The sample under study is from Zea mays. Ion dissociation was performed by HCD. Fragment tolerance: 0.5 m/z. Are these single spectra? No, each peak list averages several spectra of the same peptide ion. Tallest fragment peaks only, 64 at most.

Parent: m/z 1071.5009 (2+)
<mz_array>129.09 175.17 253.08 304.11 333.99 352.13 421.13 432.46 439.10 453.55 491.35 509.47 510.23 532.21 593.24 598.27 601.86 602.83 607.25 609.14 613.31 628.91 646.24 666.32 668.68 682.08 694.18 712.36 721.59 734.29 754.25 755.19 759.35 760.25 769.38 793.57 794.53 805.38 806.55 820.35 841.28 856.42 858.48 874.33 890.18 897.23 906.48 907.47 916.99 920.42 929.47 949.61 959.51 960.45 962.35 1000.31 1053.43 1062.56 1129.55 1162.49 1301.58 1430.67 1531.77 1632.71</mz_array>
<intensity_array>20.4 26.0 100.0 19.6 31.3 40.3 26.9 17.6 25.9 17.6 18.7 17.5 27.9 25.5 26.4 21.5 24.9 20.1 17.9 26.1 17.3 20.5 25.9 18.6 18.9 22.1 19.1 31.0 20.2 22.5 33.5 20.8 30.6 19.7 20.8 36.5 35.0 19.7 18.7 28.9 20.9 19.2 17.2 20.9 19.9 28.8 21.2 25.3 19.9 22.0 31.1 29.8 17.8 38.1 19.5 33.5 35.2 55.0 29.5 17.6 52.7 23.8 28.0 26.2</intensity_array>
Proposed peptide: HDVSATTEGDEAAVINVEER
Match probability: 0.99
Modified residues: none; Elemental formula: C87H140N26O37; Monoisotopic mass: 2140.9873 Da; Bonds covered: 16 of 19
Peaks accounted for: y1 175.17; b2 253.08; y2 304.11; b3 352.13; b4-H2O 421.13; b4 439.10; b5 510.23; y4 532.21; b6-H2O 593.24; b12²⁺ 607.25; y5 646.24; b7 712.36; y6 759.35; b8 841.28; y7 858.48; y8 929.47; y9 1000.31; prec-H2O²⁺ 1062.56; y10 1129.55; y12 1301.58; y13 1430.67; y14 1531.77; y15 1632.71